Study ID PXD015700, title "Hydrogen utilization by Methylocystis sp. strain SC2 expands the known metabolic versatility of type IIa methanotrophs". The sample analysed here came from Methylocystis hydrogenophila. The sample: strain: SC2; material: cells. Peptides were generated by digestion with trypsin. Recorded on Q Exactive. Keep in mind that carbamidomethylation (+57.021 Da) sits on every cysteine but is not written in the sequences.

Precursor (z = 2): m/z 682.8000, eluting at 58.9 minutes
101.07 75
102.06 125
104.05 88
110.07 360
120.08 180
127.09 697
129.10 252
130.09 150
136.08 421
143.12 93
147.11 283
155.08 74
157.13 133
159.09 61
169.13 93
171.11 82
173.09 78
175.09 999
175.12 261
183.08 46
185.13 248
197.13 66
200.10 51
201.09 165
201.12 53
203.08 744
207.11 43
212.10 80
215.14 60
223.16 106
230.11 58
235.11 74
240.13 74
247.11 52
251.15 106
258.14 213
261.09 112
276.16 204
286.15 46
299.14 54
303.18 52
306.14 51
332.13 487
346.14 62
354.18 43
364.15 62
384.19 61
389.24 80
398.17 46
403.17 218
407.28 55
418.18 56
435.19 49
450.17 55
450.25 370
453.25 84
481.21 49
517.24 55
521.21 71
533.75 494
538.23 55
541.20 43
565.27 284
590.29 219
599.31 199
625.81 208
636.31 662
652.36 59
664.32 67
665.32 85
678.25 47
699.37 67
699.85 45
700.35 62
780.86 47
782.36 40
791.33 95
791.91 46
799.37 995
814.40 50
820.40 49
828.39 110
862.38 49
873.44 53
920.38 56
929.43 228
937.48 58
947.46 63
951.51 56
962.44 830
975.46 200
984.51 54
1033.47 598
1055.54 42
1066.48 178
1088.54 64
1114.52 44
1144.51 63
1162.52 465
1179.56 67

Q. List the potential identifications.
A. {"AMEAYYADFQR": "high"}

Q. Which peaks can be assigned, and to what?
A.
101.07: imm Q
102.06: imm E
104.05: imm M
120.08: imm F
136.08: imm Y
173.09: int EA-CO
175.09: a2
175.12: y1
183.08: int EA-H2O
201.09: int EA
203.08: b2
261.09: int ME
286.15: y2-NH3
303.18: y2
332.13: b3
346.14: int EAY-H2O
364.15: int EAY
398.17: int AYY
403.17: b4
450.25: y3
517.24: y8^2+
565.27: y4
636.31: y5
799.37: y6
962.44: y7
1033.47: y8
1144.51: y9-H2O
1162.52: y9
Probably mixed in: IALHDDYFIEK (2+), giving y1 147.11, b2 185.13, y2 276.16, y3 389.24, b6 665.32, y5 699.37, y6 814.40, b7 828.39, y7 929.43, b8 975.46, y8 1066.48, b9 1088.54, y9 1179.56